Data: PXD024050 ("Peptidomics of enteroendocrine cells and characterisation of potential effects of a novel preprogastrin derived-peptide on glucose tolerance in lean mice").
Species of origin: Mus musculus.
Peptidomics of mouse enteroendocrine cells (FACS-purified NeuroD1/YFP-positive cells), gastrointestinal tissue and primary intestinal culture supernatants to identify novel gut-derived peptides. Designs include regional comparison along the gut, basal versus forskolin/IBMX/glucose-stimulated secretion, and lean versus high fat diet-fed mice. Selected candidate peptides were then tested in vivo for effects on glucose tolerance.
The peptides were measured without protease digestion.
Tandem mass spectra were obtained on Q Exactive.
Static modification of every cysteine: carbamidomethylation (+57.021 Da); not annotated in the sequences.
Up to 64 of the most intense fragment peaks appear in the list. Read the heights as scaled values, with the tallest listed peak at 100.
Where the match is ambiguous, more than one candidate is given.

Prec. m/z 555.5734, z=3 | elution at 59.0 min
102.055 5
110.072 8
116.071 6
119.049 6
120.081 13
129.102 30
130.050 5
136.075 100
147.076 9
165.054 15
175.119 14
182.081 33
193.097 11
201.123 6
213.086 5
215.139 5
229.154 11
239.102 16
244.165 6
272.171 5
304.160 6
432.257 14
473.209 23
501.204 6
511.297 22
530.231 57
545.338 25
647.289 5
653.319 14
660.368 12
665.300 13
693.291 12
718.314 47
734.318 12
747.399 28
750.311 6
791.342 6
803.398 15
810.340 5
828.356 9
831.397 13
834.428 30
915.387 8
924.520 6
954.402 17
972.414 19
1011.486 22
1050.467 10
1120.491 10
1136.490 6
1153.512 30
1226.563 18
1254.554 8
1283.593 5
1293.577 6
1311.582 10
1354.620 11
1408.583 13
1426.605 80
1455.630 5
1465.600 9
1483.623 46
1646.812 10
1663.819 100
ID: RGGSDGYGSGRGFGDGY
Estimated probability: 0.99
Mods: none
Elemental formula: C69H97N23O26
Precursor error: +0.5 ppm
Intensity explained: 48%
Observed mass: 1663.698 Da
Order not shown by the fragments: R1-D5, G10-R11, G12-F13
Labelled peaks: 136.08: immonium Y, 1426.61: b15, 530.23: b6, 1483.62: b16, 182.08: y1, 473.21: b5, 972.41: y10, 1226.56: a13, 954.40: y10-H2O, 239.10: y2, 1408.58: b15-H2O, 665.30: a7, 120.08: immonium F, 693.29: b7, 1311.58: b14, 1050.47: b11, 828.36: y8, 1465.60: b16-H2O, 1254.55: b13, 915.39: y9, 750.31: b8, 1293.58: b14-H2O, 647.29: b14-H2O(2+), 1455.63: a16, 810.34: y8-H2O
Likely also present: YGREPDLSSDIKER (3+, m/z 555.61): 175.12: y1, 304.16: y2, 432.26: y3, 545.34: y4, 660.37: y5, 718.31: b6, 747.40: y6, 831.40: b7, 834.43: y7, 1120.49: b10